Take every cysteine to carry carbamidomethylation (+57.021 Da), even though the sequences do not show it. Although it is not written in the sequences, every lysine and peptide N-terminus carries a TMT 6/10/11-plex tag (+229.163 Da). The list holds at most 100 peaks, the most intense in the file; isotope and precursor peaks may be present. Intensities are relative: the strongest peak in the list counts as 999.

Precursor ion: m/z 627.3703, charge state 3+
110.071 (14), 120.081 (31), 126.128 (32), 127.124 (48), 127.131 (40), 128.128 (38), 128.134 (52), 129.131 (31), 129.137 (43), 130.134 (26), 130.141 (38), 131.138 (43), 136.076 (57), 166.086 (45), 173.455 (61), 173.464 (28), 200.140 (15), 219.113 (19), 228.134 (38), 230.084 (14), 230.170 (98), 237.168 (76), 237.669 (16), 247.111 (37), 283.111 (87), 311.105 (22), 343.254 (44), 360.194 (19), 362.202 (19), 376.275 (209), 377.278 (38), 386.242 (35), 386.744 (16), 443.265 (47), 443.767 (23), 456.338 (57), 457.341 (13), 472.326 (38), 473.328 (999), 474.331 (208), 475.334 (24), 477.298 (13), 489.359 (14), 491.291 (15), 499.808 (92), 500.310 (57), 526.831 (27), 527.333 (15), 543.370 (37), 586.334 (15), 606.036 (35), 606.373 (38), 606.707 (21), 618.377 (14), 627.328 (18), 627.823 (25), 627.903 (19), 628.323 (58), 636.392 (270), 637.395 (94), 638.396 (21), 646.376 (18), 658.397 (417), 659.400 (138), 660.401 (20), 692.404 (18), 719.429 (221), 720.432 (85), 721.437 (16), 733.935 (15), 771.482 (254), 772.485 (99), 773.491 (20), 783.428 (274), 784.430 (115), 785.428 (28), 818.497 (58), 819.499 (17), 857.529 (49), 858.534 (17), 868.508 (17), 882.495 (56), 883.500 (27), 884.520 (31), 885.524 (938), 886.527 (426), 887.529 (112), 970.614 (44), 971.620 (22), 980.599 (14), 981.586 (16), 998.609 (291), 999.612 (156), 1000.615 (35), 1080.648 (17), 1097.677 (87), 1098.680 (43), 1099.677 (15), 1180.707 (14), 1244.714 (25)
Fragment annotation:
* 376.275 = y1 +K
* 473.328 = y2 +P
* 237.168 = y2++
* 636.392 = y3 +Y
* 783.428 = y4 +M(ox)
* 882.495 = y5 +V
* 343.254 = b1 +I
* 456.338 = b2 +L
* 543.370 = b3 +S
* 658.397 = b4 +D
* 771.482 = b5 +L
* 885.524 = b6 +N
* 998.609 = b7 +L
* 1097.677 = b8 +V
* 1244.714 = b9 +M(ox)
* 618.377 = y3-H2O
* 719.429 = y4-CH4SO
* 818.497 = y5-CH4SO
* 980.599 = b7-H2O
* 981.586 = b7-NH3
* 1080.648 = b8-NH3
* 1180.707 = b9-CH4SO
* 857.529 = a6
* 970.614 = a7
* 606.036 = precursor-CH4SO+++
* 200.140 = int(LN-CO)
* 228.134 = int(LN)
* 247.111 = int(VM(ox))
* 283.111 = int(M(ox)Y-CO)
* 311.105 = int(M(ox)Y)
* 360.194 = int(LVM(ox))
* 136.076 = Imm-Y
* 230.170 = whole tag
* 126.128 = tag reporter
* 127.124 = tag reporter
* 127.131 = tag reporter
* 128.128 = tag reporter
* 128.134 = tag reporter
* 129.131 = tag reporter
* 129.137 = tag reporter
* 130.134 = tag reporter
* 130.141 = tag reporter
* 131.138 = tag reporter
* 237.669 = y2++ iso1
* 377.278 = y1 iso1
* 457.341 = b2 iso1
* 474.331 = y2 iso1
* 475.334 = y2 iso2
* 606.373 = precursor-CH4SO+++ iso1
* 606.707 = precursor-CH4SO+++ iso2
* 637.395 = y3 iso1
* 638.396 = y3 iso2
* 659.400 = b4 iso1
* 660.401 = b4 iso2
* 720.432 = y4-CH4SO iso1
* 721.437 = y4-CH4SO iso2
* 772.485 = b5 iso1
* 773.491 = b5 iso2
* 784.430 = y4 iso1
* 785.428 = y4 iso2
* 819.499 = y5-CH4SO iso1
* 858.534 = a6 iso1
* 883.500 = y5 iso1
* 886.527 = b6 iso1
* 887.529 = b6 iso2
* 971.620 = a7 iso1
* 999.612 = b7 iso1
* 1000.615 = b7 iso2
* 1098.680 = b8 iso1
* 1099.677 = b8 iso2
Proposed sequence: ILSDLNLVM(ox)YPK
Probability correct: 0.99
Intensity explained: 89%; Backbone bonds with an ion: 11 of 11; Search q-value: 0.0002; Neutral mass: 1879.089 Da

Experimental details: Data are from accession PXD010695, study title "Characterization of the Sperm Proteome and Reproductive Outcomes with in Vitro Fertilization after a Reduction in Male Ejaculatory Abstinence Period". organism=Homo sapiens. Sample details: material: sperm from semen; clinical group: normal. Digestion of the proteins employed trypsin. Tandem mass spectra were obtained on Orbitrap Fusion by means of HCD fragmentation.